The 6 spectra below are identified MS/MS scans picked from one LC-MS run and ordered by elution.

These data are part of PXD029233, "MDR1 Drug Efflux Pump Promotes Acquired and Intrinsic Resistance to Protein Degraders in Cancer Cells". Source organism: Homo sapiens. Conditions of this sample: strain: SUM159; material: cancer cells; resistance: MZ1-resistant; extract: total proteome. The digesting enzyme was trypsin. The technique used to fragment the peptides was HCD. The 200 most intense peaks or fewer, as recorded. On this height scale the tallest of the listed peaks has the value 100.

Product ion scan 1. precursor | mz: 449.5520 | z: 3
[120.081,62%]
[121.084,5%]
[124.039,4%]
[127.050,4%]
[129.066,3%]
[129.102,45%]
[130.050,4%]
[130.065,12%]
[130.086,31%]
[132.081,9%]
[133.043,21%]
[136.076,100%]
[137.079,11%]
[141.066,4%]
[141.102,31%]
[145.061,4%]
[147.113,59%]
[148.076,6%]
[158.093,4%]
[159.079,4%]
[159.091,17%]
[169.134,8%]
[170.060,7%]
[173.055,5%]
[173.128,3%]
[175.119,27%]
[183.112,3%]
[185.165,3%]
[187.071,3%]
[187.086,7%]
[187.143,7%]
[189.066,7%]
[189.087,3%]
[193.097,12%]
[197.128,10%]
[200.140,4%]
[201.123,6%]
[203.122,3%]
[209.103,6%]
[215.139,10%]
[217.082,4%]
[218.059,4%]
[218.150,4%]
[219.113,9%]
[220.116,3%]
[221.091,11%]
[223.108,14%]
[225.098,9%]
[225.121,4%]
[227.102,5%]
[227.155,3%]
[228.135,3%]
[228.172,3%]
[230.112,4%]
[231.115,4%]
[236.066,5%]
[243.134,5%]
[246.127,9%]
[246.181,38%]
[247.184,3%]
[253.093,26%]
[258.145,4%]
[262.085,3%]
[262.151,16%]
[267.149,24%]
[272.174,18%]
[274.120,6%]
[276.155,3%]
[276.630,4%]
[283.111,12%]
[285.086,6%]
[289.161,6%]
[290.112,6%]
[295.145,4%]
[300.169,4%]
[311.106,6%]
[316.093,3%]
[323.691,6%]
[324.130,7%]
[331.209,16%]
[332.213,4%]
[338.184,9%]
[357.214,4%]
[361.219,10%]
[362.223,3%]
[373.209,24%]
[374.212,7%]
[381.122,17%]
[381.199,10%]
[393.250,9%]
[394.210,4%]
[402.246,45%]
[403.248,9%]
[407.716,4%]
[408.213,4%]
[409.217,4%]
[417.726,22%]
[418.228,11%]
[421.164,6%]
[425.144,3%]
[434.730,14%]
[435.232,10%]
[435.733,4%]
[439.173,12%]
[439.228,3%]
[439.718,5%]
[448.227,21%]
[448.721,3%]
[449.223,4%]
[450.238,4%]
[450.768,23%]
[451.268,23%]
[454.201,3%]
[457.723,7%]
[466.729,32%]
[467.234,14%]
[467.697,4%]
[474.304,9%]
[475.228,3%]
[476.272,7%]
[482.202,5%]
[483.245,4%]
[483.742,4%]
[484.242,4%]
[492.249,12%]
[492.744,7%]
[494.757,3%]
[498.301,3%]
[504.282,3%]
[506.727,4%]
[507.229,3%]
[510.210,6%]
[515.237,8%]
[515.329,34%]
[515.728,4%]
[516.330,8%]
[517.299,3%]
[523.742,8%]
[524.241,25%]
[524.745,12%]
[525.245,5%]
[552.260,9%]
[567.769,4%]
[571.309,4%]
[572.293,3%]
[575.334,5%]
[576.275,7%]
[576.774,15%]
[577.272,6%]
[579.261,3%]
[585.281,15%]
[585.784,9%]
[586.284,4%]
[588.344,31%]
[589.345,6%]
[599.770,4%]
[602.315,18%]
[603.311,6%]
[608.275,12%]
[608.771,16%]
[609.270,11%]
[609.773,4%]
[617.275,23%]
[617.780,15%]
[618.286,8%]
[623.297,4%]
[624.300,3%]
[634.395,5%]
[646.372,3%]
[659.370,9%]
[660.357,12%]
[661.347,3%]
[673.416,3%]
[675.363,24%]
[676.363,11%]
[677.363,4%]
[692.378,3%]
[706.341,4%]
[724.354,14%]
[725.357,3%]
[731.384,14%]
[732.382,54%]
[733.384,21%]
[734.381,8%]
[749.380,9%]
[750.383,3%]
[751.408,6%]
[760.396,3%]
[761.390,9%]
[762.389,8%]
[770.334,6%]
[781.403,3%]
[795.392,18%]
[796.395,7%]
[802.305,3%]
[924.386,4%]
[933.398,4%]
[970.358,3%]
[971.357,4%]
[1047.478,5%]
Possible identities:
1) LWDHATM(ox)TEVK (prob. 99%)
Chemical formula: C59H91N15O19S
Error: +0.4 ppm
Intensity explained: 28%
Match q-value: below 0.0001
Protein: Serine-threonine kinase receptor-associated protein (STRAP, Q9Y3F4)
Neutral mass: 1345.634 Da
Annotated peaks:
ion	m/z
y1-H2O	129.102
y1-NH3	130.086
y1	147.113
imm. W	159.091
y2-H2O	228.172
y2	246.181
y2 iso1	247.184
a2	272.174
b4²⁺	276.630
b2	300.169
int DHA	324.130
y3-H2O	357.214
y8-CH4SO²⁺	434.730
y8-CH4SO²⁺ iso1	435.232
y8-CH4SO²⁺ iso2	435.733
int WDH	439.173
y8-H2O²⁺	457.723
y8²⁺	466.729
y8²⁺ iso1	467.234
y4	476.272
int WDHA	510.210
y9-H2O²⁺	515.237
y9-NH3²⁺	515.728
y9²⁺	524.241
y9²⁺ iso1	524.745
y9²⁺ iso2	525.245
b4	552.260
y10-CH4SO²⁺	585.281
y10-CH4SO²⁺ iso1	585.784
y10-CH4SO²⁺ iso2	586.284
y10-H2O²⁺	608.275
y10-NH3²⁺	608.771
y10-NH3²⁺ iso1	609.270
y10-NH3²⁺ iso2	609.773
y10²⁺	617.275
y10²⁺ iso1	617.780
y10²⁺ iso2	618.286
b5	623.297
b5 iso1	624.300
y6-CH4SO	660.357
y7	795.392
y7 iso1	796.395
y9	1047.478

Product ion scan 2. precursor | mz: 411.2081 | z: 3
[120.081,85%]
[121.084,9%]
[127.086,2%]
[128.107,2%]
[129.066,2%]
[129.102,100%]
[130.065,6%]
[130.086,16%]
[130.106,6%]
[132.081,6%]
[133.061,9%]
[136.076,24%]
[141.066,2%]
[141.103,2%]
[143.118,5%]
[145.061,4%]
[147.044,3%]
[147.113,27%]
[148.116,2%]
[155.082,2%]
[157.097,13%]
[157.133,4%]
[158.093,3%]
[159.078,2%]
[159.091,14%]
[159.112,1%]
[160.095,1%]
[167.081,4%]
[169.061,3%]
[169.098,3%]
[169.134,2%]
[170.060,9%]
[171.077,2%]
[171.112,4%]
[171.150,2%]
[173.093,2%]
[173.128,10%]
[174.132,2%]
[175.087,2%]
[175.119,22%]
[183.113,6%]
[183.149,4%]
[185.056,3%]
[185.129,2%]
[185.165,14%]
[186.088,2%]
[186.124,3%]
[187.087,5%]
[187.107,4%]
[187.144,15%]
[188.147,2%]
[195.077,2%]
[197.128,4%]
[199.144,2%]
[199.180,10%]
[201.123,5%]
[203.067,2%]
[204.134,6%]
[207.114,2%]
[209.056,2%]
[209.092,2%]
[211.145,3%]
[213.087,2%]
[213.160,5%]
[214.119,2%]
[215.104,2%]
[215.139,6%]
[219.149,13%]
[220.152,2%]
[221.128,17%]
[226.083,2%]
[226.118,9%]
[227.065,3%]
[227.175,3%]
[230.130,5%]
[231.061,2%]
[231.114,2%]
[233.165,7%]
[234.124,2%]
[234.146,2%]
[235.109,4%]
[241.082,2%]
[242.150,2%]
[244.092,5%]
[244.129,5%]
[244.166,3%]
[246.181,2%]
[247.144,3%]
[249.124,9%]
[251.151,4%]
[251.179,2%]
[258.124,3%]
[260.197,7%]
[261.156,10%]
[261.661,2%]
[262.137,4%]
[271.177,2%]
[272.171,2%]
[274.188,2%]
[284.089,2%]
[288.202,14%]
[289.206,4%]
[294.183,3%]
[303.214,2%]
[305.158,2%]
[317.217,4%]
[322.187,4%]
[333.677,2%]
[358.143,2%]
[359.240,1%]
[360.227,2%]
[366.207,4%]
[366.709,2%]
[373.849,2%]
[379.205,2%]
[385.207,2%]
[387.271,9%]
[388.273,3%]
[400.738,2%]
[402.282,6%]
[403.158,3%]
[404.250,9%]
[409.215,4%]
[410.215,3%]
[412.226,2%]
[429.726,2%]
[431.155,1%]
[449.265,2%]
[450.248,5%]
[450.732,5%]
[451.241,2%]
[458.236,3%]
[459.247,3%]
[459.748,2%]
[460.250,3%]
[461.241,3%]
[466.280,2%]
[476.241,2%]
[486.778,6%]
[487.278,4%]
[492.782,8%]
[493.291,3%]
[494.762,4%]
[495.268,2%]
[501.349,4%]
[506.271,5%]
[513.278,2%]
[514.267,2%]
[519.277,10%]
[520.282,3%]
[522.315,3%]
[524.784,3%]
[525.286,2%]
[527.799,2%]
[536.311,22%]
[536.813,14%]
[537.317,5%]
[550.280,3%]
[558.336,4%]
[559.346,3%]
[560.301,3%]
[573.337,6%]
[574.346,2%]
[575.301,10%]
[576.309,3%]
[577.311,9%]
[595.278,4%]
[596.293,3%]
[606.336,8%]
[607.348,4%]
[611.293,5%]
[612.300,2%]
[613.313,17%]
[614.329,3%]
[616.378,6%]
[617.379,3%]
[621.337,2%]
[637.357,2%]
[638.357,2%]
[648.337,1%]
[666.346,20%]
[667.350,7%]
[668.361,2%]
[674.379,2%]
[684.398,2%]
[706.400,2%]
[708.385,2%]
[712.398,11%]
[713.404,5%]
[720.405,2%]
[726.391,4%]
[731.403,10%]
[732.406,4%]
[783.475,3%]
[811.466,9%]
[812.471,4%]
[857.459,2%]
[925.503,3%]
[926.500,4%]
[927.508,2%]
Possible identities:
1) DQAWDDVVRK (prob. 90%)
Chemical formula: C53H82N16O18
Error: +2.6 ppm
Intensity explained: 22%
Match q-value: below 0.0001
Protein: U3 small nucleolar ribonucleoprotein protein MPP10 (MPHOSPH10, O00566)
Neutral mass: 1230.602 Da
Annotated peaks:
ion	m/z
y1-H2O	129.102
y1-NH3	130.086
y1-H2O iso1	130.106
y1	147.113
y1 iso1	148.116
imm. W	159.091
imm. W iso1	160.095
b2-H2O	226.083
b2-NH3	227.065
b2	244.092
y4²⁺	251.179
y2	303.214
y6²⁺	366.207
y6²⁺ iso1	366.709
y3	402.282
y7-H2O²⁺	450.248
y7-NH3²⁺	450.732
y7²⁺	459.247
y7²⁺ iso1	459.748
y8²⁺	494.762
y8²⁺ iso1	495.268
y4	501.349
y9-NH3²⁺	550.280
y5	616.378
y5 iso1	617.379
y6	731.403
y6 iso1	732.406

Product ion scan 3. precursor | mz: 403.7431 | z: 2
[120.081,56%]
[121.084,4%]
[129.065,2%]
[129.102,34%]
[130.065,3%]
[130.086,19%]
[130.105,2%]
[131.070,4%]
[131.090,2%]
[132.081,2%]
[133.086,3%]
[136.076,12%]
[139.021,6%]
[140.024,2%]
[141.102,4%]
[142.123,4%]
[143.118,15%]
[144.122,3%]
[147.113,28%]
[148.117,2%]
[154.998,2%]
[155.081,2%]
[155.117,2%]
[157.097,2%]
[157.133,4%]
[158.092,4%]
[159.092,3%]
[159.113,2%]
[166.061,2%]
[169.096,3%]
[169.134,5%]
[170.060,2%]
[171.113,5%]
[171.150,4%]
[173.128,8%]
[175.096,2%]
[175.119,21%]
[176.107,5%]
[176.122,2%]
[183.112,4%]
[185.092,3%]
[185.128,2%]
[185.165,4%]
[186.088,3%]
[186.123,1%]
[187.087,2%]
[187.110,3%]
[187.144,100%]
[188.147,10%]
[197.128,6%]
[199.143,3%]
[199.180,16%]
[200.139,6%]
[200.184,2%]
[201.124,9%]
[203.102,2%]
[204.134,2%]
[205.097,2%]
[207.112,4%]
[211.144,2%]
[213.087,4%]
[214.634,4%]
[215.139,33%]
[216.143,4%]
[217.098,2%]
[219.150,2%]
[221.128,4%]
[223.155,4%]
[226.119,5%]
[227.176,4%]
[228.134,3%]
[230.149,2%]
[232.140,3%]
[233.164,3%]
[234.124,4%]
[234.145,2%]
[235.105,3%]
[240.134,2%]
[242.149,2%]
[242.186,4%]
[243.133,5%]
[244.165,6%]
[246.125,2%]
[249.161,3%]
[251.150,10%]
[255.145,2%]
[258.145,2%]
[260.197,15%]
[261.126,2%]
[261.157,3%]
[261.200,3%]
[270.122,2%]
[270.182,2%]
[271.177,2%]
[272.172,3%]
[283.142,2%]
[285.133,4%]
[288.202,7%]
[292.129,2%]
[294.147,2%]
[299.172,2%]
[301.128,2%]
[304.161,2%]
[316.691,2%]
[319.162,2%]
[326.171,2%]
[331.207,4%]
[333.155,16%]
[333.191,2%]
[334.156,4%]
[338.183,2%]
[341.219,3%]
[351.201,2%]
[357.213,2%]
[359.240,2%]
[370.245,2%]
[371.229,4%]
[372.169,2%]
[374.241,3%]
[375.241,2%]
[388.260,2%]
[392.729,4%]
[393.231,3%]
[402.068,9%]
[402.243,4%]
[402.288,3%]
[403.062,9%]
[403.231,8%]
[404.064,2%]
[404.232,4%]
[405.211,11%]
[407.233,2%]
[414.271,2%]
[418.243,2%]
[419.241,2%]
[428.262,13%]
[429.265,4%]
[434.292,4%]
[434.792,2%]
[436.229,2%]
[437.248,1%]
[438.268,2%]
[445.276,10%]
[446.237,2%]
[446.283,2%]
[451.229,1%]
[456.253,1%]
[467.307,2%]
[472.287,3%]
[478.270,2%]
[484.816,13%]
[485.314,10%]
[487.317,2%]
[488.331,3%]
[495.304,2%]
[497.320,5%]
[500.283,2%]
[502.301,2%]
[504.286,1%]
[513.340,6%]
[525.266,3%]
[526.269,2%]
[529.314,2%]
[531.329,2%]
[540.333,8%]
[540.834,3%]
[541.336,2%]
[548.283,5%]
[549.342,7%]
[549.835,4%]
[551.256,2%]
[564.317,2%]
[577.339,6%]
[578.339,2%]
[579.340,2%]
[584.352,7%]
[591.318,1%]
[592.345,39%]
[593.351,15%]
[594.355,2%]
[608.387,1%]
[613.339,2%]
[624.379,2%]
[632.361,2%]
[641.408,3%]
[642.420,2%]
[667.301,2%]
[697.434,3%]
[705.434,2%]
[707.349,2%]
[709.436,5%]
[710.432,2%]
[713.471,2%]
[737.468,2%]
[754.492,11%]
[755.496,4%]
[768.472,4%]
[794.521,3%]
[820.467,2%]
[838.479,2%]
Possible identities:
1) TLFGQLK (prob. 95%)
Chemical formula: C38H63N9O10
Error: +2.3 ppm
Intensity explained: 41%
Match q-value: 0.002
Protein: Myotubularin-related protein 12 (MTMR12, Q9C0I1)
Neutral mass: 805.472 Da
Annotated peaks:
ion	m/z
imm. F	120.081
imm. F iso1	121.084
y1-H2O	129.102
y1-NH3	130.086
y1-H2O iso1	130.105
y1-NH3 iso1	131.090
y1	147.113
y1 iso1	148.117
a2	187.144
a2 iso1	188.147
b2-H2O	197.128
b2	215.139
b2 iso1	216.143
y2-H2O	242.186
y2	260.197
y2 iso1	261.200
int GQL	299.172
int FGQ	333.155
int FGQ iso1	334.156
y3-H2O	370.245
y3-NH3	371.229
y4	445.276
int LFGQ	446.237
y4 iso1	446.283
y5	592.345
y5 iso1	593.351
y5 iso2	594.355
y6	705.434

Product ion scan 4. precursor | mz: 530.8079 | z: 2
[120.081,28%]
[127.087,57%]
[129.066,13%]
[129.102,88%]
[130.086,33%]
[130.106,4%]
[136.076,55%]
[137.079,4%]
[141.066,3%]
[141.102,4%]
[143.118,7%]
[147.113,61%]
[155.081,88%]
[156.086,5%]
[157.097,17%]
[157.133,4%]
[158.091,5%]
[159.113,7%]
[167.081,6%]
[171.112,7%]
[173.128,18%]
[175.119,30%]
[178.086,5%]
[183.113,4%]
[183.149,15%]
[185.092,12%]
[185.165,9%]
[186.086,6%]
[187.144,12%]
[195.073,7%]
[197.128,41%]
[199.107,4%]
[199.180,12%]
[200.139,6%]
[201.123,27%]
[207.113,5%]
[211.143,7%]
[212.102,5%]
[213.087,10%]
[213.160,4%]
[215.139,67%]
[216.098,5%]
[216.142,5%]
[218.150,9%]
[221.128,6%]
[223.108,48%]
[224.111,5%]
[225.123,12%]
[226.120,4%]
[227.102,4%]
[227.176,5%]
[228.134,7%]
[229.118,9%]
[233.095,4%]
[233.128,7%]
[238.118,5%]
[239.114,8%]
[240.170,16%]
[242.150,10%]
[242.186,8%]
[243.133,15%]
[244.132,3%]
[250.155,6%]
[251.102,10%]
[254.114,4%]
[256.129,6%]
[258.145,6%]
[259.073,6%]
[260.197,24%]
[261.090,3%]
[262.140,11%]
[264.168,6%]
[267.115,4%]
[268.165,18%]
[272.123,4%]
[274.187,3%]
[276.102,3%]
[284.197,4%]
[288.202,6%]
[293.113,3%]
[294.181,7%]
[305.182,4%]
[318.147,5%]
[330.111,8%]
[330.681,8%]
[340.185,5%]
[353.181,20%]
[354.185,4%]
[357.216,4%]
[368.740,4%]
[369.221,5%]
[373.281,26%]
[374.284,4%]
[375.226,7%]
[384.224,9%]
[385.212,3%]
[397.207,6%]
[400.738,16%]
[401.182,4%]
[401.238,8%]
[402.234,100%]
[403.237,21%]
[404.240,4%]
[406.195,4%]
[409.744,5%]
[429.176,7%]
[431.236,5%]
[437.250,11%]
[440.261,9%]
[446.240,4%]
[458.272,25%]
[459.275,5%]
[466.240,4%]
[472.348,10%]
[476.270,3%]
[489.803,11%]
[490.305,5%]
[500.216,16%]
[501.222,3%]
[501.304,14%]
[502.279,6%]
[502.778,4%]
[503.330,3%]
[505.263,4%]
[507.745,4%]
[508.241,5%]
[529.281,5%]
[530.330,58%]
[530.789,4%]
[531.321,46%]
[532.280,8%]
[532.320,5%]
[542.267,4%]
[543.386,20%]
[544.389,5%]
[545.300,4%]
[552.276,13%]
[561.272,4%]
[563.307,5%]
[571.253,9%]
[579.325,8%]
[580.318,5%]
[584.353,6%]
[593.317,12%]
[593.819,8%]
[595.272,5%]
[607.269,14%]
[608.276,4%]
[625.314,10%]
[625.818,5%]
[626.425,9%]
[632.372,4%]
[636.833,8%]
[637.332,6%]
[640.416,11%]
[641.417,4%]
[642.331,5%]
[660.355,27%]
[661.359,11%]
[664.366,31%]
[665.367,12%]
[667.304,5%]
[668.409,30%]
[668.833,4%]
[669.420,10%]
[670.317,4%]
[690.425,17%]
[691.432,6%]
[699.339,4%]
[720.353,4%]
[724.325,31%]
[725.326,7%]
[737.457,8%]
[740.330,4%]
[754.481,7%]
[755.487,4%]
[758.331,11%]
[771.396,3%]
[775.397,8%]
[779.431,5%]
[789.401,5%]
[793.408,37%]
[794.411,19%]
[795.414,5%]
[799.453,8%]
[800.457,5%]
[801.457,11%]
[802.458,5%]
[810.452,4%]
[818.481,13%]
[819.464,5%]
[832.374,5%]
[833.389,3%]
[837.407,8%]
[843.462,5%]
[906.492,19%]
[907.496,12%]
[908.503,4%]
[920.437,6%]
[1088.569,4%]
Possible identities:
1) EIQM(ox)AVLLK (prob. 99%)
Chemical formula: C47H85N11O14S
Error: +1.3 ppm
Intensity explained: 23%
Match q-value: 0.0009
Protein: Proteasome assembly chaperone 2 (PSMG2, Q969U7)
Neutral mass: 1059.601 Da
Annotated peaks:
ion	m/z
y1-H2O	129.102
y1-NH3	130.086
y1-H2O iso1	130.106
y1	147.113
a2	215.139
a2 iso1	216.142
b2-H2O	225.123
y2-H2O	242.186
b2	243.133
y2	260.197
int AVL	284.197
int M(ox)AV	318.147
b3-H2O	353.181
b3-H2O iso1	354.185
y3	373.281
y3 iso1	374.284
y7²⁺	409.744
y4	472.348
b4-H2O	500.216
b4-H2O iso1	501.222
y5	543.386
y5 iso1	544.389
b5-H2O	571.253
y6-CH4SO	626.425
b6-H2O	670.317
y6	690.425
y6 iso1	691.432
y7-CH4SO	754.481
y7-CH4SO iso1	755.487
y7-NH3	801.457
y7-NH3 iso1	802.458
y7	818.481
Likely interfering peptide: GPLEYVPSAK (2+, m/z 530.79): b2 155.081, y2 218.150, b3 268.165, y3 305.182, b4 397.207, y4 402.234, y5 501.304, y6 664.366, y7 793.408, y8 906.492

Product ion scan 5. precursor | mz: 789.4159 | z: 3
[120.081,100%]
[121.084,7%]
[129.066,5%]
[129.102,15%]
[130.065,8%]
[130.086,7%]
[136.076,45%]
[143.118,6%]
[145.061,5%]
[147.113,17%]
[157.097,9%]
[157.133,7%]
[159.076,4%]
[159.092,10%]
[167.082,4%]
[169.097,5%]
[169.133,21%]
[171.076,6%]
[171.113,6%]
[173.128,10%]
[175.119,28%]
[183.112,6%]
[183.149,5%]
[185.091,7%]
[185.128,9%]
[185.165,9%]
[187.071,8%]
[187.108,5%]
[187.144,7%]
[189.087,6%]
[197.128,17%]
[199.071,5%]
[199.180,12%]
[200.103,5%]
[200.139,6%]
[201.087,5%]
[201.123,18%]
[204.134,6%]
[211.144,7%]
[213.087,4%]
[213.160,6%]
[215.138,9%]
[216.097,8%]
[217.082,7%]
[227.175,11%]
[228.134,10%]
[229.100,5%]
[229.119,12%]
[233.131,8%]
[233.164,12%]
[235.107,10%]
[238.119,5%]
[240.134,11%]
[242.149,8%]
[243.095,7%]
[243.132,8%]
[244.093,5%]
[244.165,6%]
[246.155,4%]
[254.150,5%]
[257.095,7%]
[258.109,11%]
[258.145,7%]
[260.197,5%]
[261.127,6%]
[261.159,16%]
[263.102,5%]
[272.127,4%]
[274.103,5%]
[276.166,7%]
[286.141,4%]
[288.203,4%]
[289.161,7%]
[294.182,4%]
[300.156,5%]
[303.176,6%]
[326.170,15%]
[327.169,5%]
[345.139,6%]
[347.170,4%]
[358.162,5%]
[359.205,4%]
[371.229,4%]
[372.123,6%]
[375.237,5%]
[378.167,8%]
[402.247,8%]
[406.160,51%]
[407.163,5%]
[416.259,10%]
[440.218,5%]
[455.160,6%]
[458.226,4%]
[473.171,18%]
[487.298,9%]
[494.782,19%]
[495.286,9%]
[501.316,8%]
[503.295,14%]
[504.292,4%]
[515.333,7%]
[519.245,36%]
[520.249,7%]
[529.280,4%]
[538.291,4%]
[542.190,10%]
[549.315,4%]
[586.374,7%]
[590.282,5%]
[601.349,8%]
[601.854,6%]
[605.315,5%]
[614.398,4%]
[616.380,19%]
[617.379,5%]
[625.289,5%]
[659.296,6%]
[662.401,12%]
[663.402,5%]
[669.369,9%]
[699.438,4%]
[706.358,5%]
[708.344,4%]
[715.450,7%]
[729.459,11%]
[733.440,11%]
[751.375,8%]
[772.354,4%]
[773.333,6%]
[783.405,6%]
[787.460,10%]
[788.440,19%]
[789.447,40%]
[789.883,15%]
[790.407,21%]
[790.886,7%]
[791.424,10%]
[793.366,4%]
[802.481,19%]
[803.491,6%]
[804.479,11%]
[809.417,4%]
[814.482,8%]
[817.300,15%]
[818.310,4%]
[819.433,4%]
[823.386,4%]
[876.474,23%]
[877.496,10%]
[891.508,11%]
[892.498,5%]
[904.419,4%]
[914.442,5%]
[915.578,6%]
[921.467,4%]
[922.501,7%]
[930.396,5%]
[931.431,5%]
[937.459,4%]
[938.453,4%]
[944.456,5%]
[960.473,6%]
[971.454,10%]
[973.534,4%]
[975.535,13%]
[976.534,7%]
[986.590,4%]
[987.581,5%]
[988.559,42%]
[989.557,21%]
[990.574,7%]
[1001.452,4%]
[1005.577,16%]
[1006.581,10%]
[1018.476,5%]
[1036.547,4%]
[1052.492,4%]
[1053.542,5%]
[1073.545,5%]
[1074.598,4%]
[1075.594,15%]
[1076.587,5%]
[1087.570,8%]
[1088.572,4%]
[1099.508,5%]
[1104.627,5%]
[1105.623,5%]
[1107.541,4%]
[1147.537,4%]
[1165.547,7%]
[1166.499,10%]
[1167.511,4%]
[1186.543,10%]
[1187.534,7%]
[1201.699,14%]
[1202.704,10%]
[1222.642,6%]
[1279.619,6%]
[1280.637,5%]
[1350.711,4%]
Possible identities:
1) ISGSDTETLGGFPVEFLIQVTR (prob. 90%)
Chemical formula: C106H168N26O35
Error: +3.9 ppm
Intensity explained: 26%
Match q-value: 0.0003
Protein: Protein lin-9 homolog (LIN9, Q5TKA1)
Neutral mass: 2365.226 Da
Annotated peaks:
ion	m/z
imm. F	120.081
imm. F iso1	121.084
a2	173.128
y1	175.119
b2-H2O	183.112
b2	201.123
int LGG	228.134
b3-H2O	240.134
b3	258.145
y2	276.166
int PVE	326.170
b4-H2O	327.169
y3	375.237
y8-NH3²⁺	494.782
y8-NH3²⁺ iso1	495.286
y4	503.295
y10²⁺	601.349
y10²⁺ iso1	601.854
y5	616.380
y5 iso1	617.379
y6	729.459
b8-H2O	773.333
prec-H2O³⁺	783.405
b9	904.419
y8-H2O	987.581
y8-NH3	988.559
y8-NH3 iso1	989.557
y8	1005.577
y8 iso1	1006.581
b11	1018.476
y9	1104.627
y9 iso1	1105.623
b12-H2O	1147.537
b12	1165.547
y10	1201.699
y10 iso1	1202.704

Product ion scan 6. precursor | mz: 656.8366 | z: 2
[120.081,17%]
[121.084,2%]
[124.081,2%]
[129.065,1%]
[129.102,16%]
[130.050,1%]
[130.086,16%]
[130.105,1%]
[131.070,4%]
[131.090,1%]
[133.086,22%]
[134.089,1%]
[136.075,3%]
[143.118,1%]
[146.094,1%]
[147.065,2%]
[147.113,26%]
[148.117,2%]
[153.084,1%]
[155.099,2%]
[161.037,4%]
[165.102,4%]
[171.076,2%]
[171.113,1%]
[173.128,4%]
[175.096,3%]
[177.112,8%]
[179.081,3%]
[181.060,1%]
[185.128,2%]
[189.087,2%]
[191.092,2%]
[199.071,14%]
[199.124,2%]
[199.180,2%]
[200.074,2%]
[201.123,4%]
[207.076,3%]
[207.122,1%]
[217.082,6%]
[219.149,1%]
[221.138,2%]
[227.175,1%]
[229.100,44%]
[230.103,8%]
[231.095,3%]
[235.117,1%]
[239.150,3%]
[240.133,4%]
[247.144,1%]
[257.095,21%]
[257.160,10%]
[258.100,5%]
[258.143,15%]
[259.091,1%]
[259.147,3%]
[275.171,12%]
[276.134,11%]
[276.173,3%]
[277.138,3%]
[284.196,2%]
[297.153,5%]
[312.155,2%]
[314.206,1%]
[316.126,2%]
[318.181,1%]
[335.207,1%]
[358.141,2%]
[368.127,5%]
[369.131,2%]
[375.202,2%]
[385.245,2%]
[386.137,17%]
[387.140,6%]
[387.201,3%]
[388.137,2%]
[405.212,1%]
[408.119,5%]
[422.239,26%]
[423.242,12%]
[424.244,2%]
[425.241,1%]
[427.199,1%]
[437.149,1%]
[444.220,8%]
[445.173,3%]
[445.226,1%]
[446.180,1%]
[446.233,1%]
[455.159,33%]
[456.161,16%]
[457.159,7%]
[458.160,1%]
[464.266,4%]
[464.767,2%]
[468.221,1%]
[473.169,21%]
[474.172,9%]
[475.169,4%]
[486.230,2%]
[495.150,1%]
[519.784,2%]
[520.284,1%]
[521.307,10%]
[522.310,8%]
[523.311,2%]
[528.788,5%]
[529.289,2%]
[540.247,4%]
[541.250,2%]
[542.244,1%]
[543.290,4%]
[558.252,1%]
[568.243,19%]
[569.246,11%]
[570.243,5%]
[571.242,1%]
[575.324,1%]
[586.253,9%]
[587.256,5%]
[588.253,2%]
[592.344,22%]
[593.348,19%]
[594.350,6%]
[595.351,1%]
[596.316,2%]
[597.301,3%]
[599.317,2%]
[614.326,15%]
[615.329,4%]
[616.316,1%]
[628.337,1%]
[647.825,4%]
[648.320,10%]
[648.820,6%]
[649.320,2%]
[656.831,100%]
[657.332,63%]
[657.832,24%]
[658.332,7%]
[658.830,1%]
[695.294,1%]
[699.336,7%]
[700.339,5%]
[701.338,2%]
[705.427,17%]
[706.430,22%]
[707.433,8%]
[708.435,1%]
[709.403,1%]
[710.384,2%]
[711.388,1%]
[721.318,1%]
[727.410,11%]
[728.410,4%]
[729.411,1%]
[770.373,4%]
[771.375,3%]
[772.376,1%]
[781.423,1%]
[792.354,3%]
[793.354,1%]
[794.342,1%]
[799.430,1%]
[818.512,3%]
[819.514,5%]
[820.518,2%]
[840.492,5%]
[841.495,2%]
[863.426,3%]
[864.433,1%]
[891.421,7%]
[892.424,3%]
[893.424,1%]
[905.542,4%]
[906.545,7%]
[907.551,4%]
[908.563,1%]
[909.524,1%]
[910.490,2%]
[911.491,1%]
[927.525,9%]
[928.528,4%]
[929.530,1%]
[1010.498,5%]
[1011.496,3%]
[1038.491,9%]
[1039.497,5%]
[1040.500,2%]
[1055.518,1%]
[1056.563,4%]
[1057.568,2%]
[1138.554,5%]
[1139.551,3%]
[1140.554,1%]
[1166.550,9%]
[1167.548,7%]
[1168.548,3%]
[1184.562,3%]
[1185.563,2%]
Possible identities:
1) EKYM(ox)IGNSVQK (prob. 85%)
Chemical formula: C56H93N15O19S
Error: +7.1 ppm
Intensity explained: 38%
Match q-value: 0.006
Protein: Erbin (ERBIN, Q96RT1)
Neutral mass: 1311.659 Da
Annotated peaks:
ion	m/z
y1-H2O	129.102
y1-NH3	130.086
y1-H2O iso1	130.105
y1-NH3 iso1	131.090
imm. Y	136.075
y1	147.113
y1 iso1	148.117
b2-H2O	240.133
y2-H2O	257.160
b2	258.143
b2 iso1	259.147
y2	275.171
y2 iso1	276.173
a4	540.247
a4 iso1	541.250
b4	568.243
b4 iso1	569.246
y6-H2O	614.326
y6-H2O iso1	615.329
prec-H2O²⁺	647.825
prec-NH3²⁺	648.320
prec-NH3²⁺ iso1	648.820
prec-NH3²⁺ iso2	649.320
prec²⁺	656.831
prec²⁺ iso1	657.332
prec²⁺ iso2	657.832
prec²⁺ iso3	658.332
b6-NH3	721.318
y7-H2O	727.410
y7-H2O iso1	728.410
y7-H2O iso2	729.411
a9	1010.498
a9 iso1	1011.496
b9	1038.491
b9 iso1	1039.497
b9 iso2	1040.500
y9	1055.518
a10	1138.554
a10 iso1	1139.551
a10 iso2	1140.554
b10	1166.550
b10 iso1	1167.548
b10 iso2	1168.548